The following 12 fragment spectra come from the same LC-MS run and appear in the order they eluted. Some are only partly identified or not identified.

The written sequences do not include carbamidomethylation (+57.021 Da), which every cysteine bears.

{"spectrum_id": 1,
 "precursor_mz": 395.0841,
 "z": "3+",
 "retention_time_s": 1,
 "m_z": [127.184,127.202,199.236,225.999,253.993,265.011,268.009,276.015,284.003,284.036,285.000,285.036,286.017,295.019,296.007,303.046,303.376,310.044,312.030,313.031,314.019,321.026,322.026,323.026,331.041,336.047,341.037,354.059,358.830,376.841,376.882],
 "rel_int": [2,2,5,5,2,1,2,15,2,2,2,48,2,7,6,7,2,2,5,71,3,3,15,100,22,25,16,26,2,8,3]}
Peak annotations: no assignments
Match: no confident match

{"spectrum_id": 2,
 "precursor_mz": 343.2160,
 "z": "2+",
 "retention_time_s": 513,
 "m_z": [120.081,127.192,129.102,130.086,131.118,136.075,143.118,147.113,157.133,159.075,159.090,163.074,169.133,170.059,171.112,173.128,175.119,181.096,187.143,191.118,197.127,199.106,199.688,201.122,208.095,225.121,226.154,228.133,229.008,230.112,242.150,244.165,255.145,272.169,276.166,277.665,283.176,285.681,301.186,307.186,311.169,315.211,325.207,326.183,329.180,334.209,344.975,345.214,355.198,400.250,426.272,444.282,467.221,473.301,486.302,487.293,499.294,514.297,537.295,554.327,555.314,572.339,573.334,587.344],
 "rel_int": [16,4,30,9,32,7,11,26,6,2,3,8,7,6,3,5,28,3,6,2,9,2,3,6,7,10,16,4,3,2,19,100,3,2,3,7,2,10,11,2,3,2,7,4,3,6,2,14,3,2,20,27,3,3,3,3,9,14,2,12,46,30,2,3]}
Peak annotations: no assignments
Match: none found

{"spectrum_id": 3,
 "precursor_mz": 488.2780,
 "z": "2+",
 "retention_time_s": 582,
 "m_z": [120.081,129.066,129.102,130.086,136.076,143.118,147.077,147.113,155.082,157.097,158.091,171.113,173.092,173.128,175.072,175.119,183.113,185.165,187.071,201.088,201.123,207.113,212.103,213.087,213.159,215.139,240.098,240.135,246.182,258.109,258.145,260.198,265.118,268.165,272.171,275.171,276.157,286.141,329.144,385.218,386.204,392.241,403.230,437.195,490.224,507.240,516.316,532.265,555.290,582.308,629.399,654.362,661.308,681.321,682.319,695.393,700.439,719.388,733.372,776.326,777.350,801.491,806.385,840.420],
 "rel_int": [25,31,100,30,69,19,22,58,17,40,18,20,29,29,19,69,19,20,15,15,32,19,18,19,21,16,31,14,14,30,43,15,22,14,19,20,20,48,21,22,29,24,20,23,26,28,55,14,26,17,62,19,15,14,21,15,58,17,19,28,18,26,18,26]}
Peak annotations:
147.113 → y1 +K
275.171 → y2 +Q
403.230 → y3 +Q
516.316 → y4 +I
629.399 → y5 +L
700.439 → y6 +A
801.491 → y7 +T
175.072 → b2 +SS
129.102 → y1-H2O
130.086 → y1-NH3
258.145 → y2-NH3
385.218 → y3-H2O
386.204 → y3-NH3
392.241 → y7-H2O++
258.109 → b3-H2O
329.144 → b4-H2O
147.077 → a2
Match: SSTALIQQK
How sure: secure, 99%
Precursor error: +1.8 ppm; Share of listed intensity explained: 37%

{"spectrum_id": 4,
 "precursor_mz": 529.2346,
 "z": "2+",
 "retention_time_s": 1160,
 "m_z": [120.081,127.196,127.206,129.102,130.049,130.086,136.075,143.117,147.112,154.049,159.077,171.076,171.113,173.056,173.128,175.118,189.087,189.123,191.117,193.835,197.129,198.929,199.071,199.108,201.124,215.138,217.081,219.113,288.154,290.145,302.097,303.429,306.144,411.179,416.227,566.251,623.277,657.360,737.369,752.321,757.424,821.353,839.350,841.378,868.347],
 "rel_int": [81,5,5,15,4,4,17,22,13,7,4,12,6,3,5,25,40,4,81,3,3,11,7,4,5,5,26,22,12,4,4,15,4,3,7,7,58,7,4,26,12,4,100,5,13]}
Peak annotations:
175.118 → y1 +R
290.145 → y2 +D
566.251 → y4 +FE
623.277 → y5 +G
752.321 → y6 +E
839.350 → y7 +S
219.113 → b2 +AF
306.144 → b3 +S
191.117 → a2
189.087 → internal SE-CO
199.071 → internal SE-H2O
217.081 → internal SE
120.081 → F immonium
Match: AFSEGFEDR
How sure: probable, 95%
Precursor error: +3.2 ppm; Share of listed intensity explained: 67%

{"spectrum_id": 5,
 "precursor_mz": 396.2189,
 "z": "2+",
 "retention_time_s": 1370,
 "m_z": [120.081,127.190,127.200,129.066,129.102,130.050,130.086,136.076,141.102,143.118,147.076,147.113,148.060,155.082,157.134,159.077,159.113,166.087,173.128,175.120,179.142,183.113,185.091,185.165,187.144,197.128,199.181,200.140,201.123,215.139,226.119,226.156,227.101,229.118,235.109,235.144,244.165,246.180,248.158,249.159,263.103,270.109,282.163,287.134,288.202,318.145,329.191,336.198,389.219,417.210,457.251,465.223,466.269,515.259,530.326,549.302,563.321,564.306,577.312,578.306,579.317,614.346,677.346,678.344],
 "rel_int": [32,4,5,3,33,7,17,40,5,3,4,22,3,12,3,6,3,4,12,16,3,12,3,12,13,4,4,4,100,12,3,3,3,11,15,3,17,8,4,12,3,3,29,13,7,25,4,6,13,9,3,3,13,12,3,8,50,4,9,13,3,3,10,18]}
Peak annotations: no assignments
Match: unassigned

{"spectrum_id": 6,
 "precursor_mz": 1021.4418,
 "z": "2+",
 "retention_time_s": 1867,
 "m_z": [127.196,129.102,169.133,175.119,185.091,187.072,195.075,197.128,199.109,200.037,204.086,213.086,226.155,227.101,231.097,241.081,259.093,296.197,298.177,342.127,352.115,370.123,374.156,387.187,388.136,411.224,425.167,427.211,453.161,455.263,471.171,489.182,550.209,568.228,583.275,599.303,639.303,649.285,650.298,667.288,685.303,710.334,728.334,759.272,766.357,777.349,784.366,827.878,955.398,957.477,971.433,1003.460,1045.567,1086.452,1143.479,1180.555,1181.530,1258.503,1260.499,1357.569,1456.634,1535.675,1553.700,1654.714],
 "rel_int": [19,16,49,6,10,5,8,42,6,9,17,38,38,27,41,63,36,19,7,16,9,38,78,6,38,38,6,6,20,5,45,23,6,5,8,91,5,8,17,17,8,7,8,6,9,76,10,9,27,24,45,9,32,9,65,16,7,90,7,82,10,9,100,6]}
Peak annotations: no assignments
Match: no peptide assigned

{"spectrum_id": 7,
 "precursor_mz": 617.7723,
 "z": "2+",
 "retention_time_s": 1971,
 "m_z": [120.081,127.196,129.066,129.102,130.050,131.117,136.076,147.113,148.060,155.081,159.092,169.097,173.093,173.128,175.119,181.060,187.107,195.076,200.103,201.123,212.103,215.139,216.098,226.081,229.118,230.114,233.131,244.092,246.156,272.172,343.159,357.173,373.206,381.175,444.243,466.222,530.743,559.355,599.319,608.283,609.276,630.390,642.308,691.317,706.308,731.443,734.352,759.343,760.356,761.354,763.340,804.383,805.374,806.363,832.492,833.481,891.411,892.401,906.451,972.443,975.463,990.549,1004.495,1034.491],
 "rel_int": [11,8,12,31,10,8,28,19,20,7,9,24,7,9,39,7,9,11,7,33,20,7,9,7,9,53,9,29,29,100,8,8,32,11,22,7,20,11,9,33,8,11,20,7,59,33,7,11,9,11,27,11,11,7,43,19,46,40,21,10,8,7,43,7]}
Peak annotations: no assignments
Match: not identified

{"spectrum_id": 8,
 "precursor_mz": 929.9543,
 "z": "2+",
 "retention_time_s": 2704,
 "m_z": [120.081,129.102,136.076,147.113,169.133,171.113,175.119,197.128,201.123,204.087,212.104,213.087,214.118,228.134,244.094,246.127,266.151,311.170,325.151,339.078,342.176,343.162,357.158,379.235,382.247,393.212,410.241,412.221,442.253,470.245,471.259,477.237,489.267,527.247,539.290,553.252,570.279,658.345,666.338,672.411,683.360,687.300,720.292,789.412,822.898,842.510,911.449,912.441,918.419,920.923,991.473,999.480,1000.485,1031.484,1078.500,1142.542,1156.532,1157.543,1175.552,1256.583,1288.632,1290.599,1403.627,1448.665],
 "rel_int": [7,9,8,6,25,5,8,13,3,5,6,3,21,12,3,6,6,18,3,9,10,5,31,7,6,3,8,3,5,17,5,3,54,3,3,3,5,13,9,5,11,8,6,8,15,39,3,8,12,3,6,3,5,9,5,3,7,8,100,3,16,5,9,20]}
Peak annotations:
147.113 → y1 +K
489.267 → y5
789.412 → y8 +SNV
991.473 → y10 +SD
1078.500 → y11 +S
1175.552 → y12 +P
1288.632 → y13 +L
1448.665 → y14 +C
822.898 → y16++ +PV
214.118 → b2 +VN
311.170 → b3 +P
410.241 → b4 +V
570.279 → b5 +C
683.360 → b6 +L
1156.532 → b11
129.102 → y1-H2O
471.259 → y5-H2O
1157.543 → y12-H2O
393.212 → b4-NH3
553.252 → b5-NH3
666.338 → b6-NH3
382.247 → a4
169.133 → internal PV-CO
197.128 → internal PV
212.104 → internal NP
343.162 → internal PTGS
357.158 → internal PVC
412.221 → internal NVPT
470.245 → internal PVCL
Match: VNPVCLPSSDSNVPTGSK isolated at M+1
How sure: probable, 90%
Share of listed intensity explained: 65%

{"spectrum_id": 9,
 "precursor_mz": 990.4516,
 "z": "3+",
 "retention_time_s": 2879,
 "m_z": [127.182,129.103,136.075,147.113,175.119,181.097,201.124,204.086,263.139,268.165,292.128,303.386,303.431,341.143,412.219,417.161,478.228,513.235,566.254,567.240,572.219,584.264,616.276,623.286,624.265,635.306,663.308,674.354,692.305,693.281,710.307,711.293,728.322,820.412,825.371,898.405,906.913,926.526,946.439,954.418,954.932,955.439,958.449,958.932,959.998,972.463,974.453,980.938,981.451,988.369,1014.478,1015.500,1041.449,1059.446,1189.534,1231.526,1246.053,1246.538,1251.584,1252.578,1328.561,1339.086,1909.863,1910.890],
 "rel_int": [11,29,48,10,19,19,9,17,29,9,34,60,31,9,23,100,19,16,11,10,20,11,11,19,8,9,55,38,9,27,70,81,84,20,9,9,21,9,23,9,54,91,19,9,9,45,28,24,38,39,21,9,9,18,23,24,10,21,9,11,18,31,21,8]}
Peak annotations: no assignments
Match: unassigned

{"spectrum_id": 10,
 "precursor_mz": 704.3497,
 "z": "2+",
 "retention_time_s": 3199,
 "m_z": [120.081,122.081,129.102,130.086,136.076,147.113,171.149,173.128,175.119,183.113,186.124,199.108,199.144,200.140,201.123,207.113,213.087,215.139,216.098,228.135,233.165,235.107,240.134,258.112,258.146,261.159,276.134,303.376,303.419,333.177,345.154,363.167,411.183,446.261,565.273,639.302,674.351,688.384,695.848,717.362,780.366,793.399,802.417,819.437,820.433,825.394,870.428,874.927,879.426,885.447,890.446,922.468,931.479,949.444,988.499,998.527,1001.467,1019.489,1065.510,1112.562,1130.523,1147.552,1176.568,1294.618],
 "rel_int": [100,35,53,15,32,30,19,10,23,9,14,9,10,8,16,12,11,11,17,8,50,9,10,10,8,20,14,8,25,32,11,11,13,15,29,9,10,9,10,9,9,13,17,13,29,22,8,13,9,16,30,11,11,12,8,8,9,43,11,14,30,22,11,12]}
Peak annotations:
147.113 → y1 +K
333.177 → y3 +GE
446.261 → y4 +I
688.384 → y6 +EL
890.446 → y8 +SD
1019.489 → y9 +E
1147.552 → y10 +Q
1294.618 → y11 +F
261.159 → b2 +IF
129.102 → y1-H2O
130.086 → y1-NH3
258.146 → y2-H2O
1001.467 → y9-H2O
1130.523 → y10-NH3
565.273 → y10-H2O++
639.302 → y11-NH3++
233.165 → a2
695.848 → parent-NH3++
276.134 → internal FQ
120.081 → F immonium
Match: IFQESDELIGEK
How sure: probable, 90%
Precursor error: -5.7 ppm; Share of listed intensity explained: 48%

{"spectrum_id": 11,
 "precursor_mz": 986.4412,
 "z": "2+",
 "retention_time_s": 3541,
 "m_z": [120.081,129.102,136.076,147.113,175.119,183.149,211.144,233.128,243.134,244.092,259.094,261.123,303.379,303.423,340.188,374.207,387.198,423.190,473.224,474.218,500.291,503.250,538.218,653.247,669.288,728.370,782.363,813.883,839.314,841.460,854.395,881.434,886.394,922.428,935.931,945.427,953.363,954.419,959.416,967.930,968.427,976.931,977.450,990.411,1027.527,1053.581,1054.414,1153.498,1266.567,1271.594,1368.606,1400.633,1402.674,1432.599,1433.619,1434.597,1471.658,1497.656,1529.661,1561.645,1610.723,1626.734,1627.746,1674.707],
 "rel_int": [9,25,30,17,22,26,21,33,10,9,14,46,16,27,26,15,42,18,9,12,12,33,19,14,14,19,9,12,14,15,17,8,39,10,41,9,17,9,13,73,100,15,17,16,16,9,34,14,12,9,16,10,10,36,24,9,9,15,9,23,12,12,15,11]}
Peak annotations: no assignments
Match: no confident match

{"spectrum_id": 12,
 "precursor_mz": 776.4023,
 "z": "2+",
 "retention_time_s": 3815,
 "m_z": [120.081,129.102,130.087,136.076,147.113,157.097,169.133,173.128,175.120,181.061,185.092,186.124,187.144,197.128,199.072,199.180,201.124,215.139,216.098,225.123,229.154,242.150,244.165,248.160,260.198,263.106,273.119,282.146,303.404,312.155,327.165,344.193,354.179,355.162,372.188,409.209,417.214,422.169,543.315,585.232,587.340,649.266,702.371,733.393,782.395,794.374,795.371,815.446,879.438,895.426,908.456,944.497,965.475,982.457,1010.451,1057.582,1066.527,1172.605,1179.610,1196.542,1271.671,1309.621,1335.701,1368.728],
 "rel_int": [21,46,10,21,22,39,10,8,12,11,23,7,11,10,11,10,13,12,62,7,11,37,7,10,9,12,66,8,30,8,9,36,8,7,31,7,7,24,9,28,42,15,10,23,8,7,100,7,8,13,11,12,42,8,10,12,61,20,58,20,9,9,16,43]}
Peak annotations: no assignments
Match: not identified
Seems to contain ions of: SQGVITGLPLYCDK, 2+, precursor 775.90. Ions: y1 147.113, b2 216.098, b3 273.119, b4 372.188, y3 422.169, y4 585.232, y6 795.371, y7 908.456, y8 965.475, y9 1066.527, y10 1179.610, y12 1335.701

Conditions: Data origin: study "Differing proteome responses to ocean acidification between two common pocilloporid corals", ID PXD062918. This one is from Stylophora pistillata. Experimental condition: material: whole body tissue; treatment: seawater pCO2 ~480 ppm (control); time: 62 days; medium: seawater at 28 C; method: Q Exactive HF, label-free. Digestion: trypsin. The fragmentation method was HCD.